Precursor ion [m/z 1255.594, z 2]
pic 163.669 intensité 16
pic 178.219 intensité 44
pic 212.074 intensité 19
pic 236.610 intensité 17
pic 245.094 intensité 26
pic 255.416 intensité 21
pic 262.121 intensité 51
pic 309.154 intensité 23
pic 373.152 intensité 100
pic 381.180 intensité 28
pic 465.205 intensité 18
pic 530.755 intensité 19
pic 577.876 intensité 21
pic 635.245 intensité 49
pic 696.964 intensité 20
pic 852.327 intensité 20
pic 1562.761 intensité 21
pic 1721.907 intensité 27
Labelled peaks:
y3 381.180
b2 245.094
b3 373.152
b5 635.245
Likeliest peptide: [Acetyl]-MAQFDMNPQTIADGILELVSM[Oxidation]K
Estimated confidence: toss-up, 40%
Competing matches: n/a

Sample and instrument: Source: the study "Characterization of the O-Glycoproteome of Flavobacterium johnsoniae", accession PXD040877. The sample under study is from Flavobacterium johnsoniae UW101. The sample: strain: UW101; material: soluble fraction; extract: SDS-PAGE gel bands, trypsin digest. Digestion was done with trypsin. Recorded on Orbitrap Fusion Lumos.